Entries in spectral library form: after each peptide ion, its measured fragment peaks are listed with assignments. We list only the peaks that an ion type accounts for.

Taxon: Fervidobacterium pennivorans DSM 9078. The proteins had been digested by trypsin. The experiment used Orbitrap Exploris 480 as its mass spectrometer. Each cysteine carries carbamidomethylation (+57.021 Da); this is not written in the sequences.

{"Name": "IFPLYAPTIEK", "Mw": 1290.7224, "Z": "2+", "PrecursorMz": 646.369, "mass": [120.081,129.103,130.086,136.076,147.113,181.097,183.149,187.144,199.109,211.144,215.139,233.165,243.134,245.128,258.144,261.160,270.147,276.154,294.179,312.192,358.213,374.207,389.242,433.208,441.234,445.246,490.292,516.292,542.300,569.332,587.340,643.341,658.377,803.430,821.439,934.523,1031.575], "abundance": [46,10,6,8,11,2,90,2,3,53,3,54,2,2,8,16,2,8,3,2,6,17,4,2,9,12,2,34,2,4,58,3,34,2,100,38,43], "label": ["Imm-F","y1-H2O","y1-NH3","Imm-Y","y1","internal-PT-H2O","internal-PL-CO","internal-TI-CO","internal-PT","internal-PL","internal-TI","a2","internal-IE","internal-FP","y2-H2O","b2","internal-APT","y2","internal-PTI-H2O","internal-PTI","b3","internal-PLY","y3","internal-YAPT","internal-PTIE","internal-PLYA","y4","y9++","internal-PLYAP","y5-H2O","y5","internal-PLYAPT","y6","y7-H2O","y7","y8","y9"]}
Conf.: very strong, 99%

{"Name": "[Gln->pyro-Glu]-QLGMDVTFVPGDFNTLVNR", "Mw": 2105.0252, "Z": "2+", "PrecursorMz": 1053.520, "mass": [175.119,201.122,247.074,249.123,289.162,298.139,304.095,316.152,388.232,413.185,528.211,566.787,599.287,609.267,627.279,710.317,716.403,728.324,857.385,863.469,978.504,1035.529,1114.562,1115.553,1132.572,1231.644,1378.708,1479.749,1578.820], "abundance": [2,2,2,2,3,3,16,2,2,11,35,2,4,1,10,30,2,11,5,11,1,3,3,7,100,17,9,10,1], "label": ["y1","internal-VT","internal-MD","internal-TF","y2","internal-DVT-H2O","internal-GMD","internal-DVT","y3","b4","b5","y10++","a6","b6-H2O","b6","b7-H2O","y6","b7","b8-H2O","y7","y8","y9","y10-H2O","y10-NH3","y10","y11","y12","y13","y14"]}
Conf.: very strong, 99%